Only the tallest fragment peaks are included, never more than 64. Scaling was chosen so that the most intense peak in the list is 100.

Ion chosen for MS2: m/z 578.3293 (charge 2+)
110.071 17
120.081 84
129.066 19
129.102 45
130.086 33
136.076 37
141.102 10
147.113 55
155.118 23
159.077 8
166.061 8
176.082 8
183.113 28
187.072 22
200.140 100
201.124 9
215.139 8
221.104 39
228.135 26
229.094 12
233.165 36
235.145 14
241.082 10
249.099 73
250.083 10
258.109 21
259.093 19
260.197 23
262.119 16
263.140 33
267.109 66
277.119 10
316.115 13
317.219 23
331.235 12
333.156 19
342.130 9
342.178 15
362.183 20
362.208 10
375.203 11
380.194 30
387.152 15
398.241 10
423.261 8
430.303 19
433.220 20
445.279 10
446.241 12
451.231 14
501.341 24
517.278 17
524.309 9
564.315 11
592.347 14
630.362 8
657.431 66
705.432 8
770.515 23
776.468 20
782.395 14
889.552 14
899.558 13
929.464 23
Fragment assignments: 147.113 is y1+, 260.197 is y2+, 331.235 is y3+, 445.279 is y4+, 592.347 is y5+, 705.432 is y6+, 776.468 is y7+, 889.552 is y8+, 267.109 is b2+, 380.194 is b3+, 451.231 is b4+, 564.315 is b5+, 129.102 is y1-H2O+, 130.086 is y1-NH3+, 249.099 is b2-H2O+, 362.183 is b3-H2O+, 433.220 is b4-H2O+, 333.156 is int. FNA, 375.203 is int. IFN, 446.241 is int. AIFN, 110.071 is imm. H, 120.081 is imm. F
Match: EHLAIFNAIK [confident, 99%]
Modifications: none | Elemental formula: C54H86N14O14 | Calculated monoisotopic mass: 1154.6448 Da | Explained intensity: 42% | Bond coverage: 8 of 9 | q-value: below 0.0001 | Species: Fusobacterium nucleatum | Measured neutral mass: 1154.644 Da | Stretches of unproven order: E1-H2
Probable second peptide in the scan: AGEEIGVALGIK [z=2] - 129.066 is b2+, 258.109 is b3+, 317.219 is y3+, 387.152 is b4+, 430.303 is y4+, 501.341 is y5+, 657.431 is y7+, 770.515 is y8+, 899.558 is y9+

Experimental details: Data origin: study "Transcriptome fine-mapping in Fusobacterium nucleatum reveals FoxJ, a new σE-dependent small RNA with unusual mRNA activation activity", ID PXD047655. Sample organism: Fusobacterium nucleatum subsp. nucleatum ATCC 23726. Sample details: strain: ATCC 23726; material: cells; genome: NZ_CP028109.1. The proteins had been digested by trypsin. Measured on Orbitrap Fusion (HCD).